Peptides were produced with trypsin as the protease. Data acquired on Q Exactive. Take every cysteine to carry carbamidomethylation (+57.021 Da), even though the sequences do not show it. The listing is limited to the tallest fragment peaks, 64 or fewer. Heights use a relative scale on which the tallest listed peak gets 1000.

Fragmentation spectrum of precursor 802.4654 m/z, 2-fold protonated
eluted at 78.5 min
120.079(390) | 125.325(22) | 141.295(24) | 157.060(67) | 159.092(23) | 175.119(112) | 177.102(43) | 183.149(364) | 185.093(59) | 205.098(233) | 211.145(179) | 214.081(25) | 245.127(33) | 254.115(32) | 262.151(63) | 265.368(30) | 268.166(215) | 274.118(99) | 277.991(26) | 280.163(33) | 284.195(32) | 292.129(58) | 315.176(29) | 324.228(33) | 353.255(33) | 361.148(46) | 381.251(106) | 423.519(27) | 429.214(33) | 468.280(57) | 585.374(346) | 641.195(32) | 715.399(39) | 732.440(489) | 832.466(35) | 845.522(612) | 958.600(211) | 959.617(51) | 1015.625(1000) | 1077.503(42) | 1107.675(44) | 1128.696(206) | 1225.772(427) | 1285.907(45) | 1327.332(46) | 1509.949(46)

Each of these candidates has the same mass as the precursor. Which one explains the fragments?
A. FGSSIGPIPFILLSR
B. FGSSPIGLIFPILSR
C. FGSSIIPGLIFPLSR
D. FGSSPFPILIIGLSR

B, sequence FGSSPIGLIFPILSR.

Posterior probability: 0.99
Peak identities:
y(1): 175.119
y(2): 262.151
y(5): 585.374
y(6): 732.440
y(7): 845.522
y(8): 958.600
y(9): 1015.625
y(10): 1128.696
y(11): 1225.772
b(2): 205.098
b(3): 292.129
y(2)-NH3: 245.127
b(3)-H2O: 274.118
b(4)-H2O: 361.148
a(2): 177.102
internal PI-CO: 183.149
internal SP: 185.093
internal PI: 211.145
internal PIG: 268.166
internal IGL: 284.195
internal PIL: 324.228
internal PIGL: 381.251
F immonium: 120.079